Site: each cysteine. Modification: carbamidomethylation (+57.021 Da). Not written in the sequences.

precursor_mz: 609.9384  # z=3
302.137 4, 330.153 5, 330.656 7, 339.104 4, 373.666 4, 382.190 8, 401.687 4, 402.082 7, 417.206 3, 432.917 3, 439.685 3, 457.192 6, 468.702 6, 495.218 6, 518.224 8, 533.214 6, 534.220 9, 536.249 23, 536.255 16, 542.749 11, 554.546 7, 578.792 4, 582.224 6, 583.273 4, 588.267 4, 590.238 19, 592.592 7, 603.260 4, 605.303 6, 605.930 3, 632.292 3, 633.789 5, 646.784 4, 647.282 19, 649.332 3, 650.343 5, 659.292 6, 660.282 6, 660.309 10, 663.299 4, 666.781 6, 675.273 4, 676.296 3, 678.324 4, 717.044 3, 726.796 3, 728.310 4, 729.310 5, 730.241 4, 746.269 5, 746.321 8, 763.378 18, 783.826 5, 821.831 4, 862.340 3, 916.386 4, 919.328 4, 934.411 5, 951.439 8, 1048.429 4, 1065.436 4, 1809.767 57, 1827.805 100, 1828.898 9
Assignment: CDRNLSMGMNLGNMSK, probability 90%
Elemental formula: C70H122N24O25S4; Calculated mass: 1826.7896 Da; Share of listed intensity explained: 44%
Fragment ions:
302.137 4 [?], 330.153 5 [b5++], 330.656 7 [?], 339.104 4 [?], 373.666 4 [b6++], 382.190 8 [y7++], 401.687 4 [?], 402.082 7 [?], 417.206 3 [?], 432.917 3 [?], 439.685 3 [?], 457.192 6 [?], 468.702 6 [?], 495.218 6 [?], 518.224 8 [?], 533.214 6 [b9++], 534.220 9 [?], 536.249 23 [y5+], 536.255 16 [?], 542.749 11 [?], 554.546 7 [?], 578.792 4 [?], 582.224 6 [?], 583.273 4 [?], 588.267 4 [?], 590.238 19 [b10++], 592.592 7 [?], 603.260 4 [?], 605.303 6 [?], 605.930 3 [?], 632.292 3 [?], 633.789 5 [?], 646.784 4 [b11++], 647.282 19 [?], 649.332 3 [y6+], 650.343 5 [?], 659.292 6 [b5+], 660.282 6 [?], 660.309 10 [?], 663.299 4 [?], 666.781 6 [b12-NH3++], 675.273 4 [?], 676.296 3 [?], 678.324 4 [?], 717.044 3 [?], 726.796 3 [?], 728.310 4 [b6-H2O+], 729.310 5 [b6-NH3+], 730.241 4 [?], 746.269 5 [?], 746.321 8 [b6+], 763.378 18 [y7+], 783.826 5 [?], 821.831 4 [?], 862.340 3 [?], 916.386 4 [b8-H2O+], 919.328 4 [?], 934.411 5 [y9-NH3+], 951.439 8 [y9+], 1048.429 4 [?], 1065.436 4 [b9+], 1809.767 57 [?], 1827.805 100 [p+], 1828.898 9 [?]

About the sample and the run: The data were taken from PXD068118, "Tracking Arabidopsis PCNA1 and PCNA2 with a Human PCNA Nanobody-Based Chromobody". The sample is from Arabidopsis thaliana. Recorded for this sample: material: flower buds; genotype: pPCNA1-PCNA1-TagRFP expressing; treatment: pull-down with RFP-Trap; extract: formaldehyde cross-linked RFP-Trap immunoprecipitate. The peptides come from proteins digested with trypsin. Instrument = timsTOF Pro 2.